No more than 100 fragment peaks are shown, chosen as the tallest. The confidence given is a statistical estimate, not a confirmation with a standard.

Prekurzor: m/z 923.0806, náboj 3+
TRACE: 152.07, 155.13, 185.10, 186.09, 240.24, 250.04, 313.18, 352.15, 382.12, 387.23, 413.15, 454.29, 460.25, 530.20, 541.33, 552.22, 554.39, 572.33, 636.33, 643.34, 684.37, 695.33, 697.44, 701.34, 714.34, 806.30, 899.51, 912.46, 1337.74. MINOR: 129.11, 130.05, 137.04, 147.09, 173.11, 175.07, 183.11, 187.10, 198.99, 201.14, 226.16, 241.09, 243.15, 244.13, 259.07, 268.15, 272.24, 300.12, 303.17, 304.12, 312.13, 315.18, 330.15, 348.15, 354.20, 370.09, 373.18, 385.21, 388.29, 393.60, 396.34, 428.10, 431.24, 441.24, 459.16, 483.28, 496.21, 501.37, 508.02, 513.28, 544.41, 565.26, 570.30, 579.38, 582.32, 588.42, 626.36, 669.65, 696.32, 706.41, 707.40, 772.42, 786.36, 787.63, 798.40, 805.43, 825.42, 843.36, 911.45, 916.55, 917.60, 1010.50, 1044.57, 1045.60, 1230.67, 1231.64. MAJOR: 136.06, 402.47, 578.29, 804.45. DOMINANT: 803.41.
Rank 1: EAEEELAASGGQS[Phospho]PTGEQIPQFQQR
Est. probability: 85%
Not ruled out: EAEEELAASGGQSPT[Phospho]GEQIPQFQQR (5%)
Formula: C112H176N33O47P
Bond coverage: 15 of 24
From protein: Microtubule-actin cross-linking factor 1, isoforms 6/7 (Macf1, Q69ZZ9)
Protein positions: 1502-1526
Observed mass: 2766.220 Da
Order not fixed by the main ion series: E1-A2, E5-L6, S9-T15, G16-E17
Fragment matches under the best match:
| m/z | ion |
|---|---|
| 173.11 | a2 |
| 175.07 | y1 |
| 183.11 | b2-H2O |
| 201.14 | b2 |
| 303.17 | y2 |
| 312.13 | b3-H2O |
| 330.15 | b3 |
| 402.47 | y6++ |
| 431.24 | y3 |
| 459.16 | b4 |
| 578.29 | y4 |
| 579.38 | y4 13C |
| 701.34 | b6 |
| 706.41 | y5 |
| 707.40 | y5 13C |
| 772.42 | b7 |
| 786.36 | y6-NH3 |
| 803.41 | y6 |
| 804.45 | y6 13C |
| 825.42 | b8-H2O |
| 843.36 | b8 |
| 899.51 | y7-NH3 |
| 916.55 | y7 |
| 917.60 | y7 13C |
| 1044.57 | y8 |
| 1045.60 | y8 13C |
| 1230.67 | y10 |
| 1231.64 | y10 13C |

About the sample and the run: The specimen is from Mus musculus. The mass spectrometer was Orbitrap Fusion Lumos. Fragment masses are of low resolution, good to about 0.5 m/z.